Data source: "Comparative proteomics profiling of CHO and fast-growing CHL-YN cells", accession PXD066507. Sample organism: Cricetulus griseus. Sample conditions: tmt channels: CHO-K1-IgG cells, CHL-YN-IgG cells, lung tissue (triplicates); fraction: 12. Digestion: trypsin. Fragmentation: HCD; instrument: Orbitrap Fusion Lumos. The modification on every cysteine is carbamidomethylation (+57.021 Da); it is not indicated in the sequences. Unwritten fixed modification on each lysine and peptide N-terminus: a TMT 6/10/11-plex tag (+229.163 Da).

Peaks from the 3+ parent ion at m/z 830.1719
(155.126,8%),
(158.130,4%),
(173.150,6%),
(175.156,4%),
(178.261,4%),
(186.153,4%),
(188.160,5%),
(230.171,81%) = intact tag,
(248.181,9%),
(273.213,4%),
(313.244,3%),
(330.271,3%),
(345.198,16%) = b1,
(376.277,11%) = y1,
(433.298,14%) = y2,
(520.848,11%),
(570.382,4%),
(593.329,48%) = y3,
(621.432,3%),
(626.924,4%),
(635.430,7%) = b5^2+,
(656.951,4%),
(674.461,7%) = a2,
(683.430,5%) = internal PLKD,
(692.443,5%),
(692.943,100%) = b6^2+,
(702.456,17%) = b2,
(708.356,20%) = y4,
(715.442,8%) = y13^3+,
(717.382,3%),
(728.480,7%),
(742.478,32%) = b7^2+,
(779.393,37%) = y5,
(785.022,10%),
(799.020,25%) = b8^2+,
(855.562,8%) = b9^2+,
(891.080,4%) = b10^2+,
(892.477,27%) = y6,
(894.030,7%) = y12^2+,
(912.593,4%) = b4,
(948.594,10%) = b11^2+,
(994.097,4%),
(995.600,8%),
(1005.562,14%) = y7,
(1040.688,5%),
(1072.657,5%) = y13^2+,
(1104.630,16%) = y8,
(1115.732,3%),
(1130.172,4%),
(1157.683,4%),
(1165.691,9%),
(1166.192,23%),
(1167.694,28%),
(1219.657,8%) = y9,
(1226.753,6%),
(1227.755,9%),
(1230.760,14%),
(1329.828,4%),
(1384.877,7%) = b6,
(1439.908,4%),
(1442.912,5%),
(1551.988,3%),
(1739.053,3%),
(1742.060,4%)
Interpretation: DKPLKDVIIADCGK, 99%
Elemental formula: C100[13C]16H198N22[15N]4O30S; Calculated monoisotopic mass: 2487.4906 Da; Mass error: +1.3 ppm; Bonds covered: 12 of 13; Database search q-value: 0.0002; From protein: Peptidyl-prolyl cis-trans isomerase (Ppib, G3H533); Protein positions: 191-204; Species: Cricetulus griseus; Neutral mass: 2487.494 Da; Order not shown by the fragments: P3-L4